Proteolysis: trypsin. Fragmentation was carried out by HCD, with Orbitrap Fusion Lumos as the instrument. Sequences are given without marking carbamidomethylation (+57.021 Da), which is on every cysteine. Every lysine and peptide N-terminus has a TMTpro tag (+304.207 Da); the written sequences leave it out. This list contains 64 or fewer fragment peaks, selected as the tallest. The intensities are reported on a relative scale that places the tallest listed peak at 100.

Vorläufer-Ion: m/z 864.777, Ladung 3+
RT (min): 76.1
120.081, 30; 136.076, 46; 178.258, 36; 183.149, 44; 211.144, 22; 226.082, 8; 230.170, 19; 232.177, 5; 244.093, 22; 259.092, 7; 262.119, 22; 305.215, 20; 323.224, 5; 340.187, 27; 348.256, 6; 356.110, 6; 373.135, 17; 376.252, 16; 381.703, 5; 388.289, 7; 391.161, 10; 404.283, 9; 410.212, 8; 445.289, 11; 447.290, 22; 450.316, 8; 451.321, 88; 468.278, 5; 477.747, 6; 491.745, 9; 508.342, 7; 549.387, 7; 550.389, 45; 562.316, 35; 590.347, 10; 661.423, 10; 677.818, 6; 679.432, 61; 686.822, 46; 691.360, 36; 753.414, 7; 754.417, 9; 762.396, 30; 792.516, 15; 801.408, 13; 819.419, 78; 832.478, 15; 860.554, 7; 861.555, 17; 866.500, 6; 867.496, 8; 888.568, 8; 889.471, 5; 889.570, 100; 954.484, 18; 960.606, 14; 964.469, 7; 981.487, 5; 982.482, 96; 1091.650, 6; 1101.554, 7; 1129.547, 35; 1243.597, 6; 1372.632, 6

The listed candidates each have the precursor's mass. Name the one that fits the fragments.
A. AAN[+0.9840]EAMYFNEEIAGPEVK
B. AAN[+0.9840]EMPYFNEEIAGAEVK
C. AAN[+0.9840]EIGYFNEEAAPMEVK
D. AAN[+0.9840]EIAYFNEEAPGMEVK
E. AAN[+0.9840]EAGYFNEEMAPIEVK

Candidate E.

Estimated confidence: 99%
Fragment matches: 451.32 y1, 550.39 y2, 679.43 y3, 792.52 y4, 889.57 y5, 445.29 y5(2+), 960.61 y6, 1091.65 y7, 376.25 b1, 447.29 b2, 562.32 b3, 691.36 b4, 762.40 b5, 819.42 b6, 982.48 b7, 1129.55 b8, 1243.60 b9, 1372.63 b10, 661.42 y3-H2O, 801.41 b6-H2O, 964.47 b7-H2O, 348.26 a1, 954.48 a7, 1101.55 a8, 183.15 int. PI-CO, 211.14 int. PI, 226.08 int. NE-H2O, 244.09 int. NE, 259.09 int. EE, 262.12 int. FN, 340.19 int. PIE, 373.14 int. NEE, 391.16 int. FNE, 120.08 immonium F, 136.08 immonium Y, 305.22 cleaved tag